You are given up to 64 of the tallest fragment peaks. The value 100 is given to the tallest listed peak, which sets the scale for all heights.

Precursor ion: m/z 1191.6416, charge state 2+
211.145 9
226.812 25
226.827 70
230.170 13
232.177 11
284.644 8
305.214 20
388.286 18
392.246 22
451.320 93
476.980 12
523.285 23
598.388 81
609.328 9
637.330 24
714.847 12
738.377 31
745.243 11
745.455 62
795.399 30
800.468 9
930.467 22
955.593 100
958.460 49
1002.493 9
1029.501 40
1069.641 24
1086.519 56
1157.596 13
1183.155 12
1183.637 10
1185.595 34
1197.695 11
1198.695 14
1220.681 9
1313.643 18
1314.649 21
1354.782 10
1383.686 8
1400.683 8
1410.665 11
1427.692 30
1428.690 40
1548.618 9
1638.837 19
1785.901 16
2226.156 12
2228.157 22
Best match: [+304.2071]-SMNTGYAGVQNPLFFK[+304.2071] - 99%
Calculated monoisotopic mass: 2381.2699 Da; Mass error: -0.5 ppm; Matched intensity: 72%; Backbone bonds with an ion: 14 of 15; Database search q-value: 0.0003; Measured neutral mass: 2381.269 Da; Order not shown by the fragments: P12-L13
Peak assignments: 451.320 [y1] | 598.388 [y2] | 745.455 [y3] | 955.593 [y5] | 1069.641 [y6] | 1197.695 [y7] | 392.246 [b1] | 523.285 [b2] | 637.330 [b3] | 738.377 [b4] | 795.399 [b5] | 958.460 [b6] | 1029.501 [b7] | 1086.519 [b8] | 1185.595 [b9] | 1313.643 [b10] | 1427.692 [b11] | 1410.665 [b11-NH3] | 930.467 [a6] | 1157.596 [a9] | 211.145 [int PL] | 305.214 [cleaved tag] | 1198.695 [y7 13C] | 1314.649 [b10 13C] | 1428.690 [b11 13C]

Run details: Protease for the digest: trypsin. Spectrometer: Orbitrap Fusion Lumos.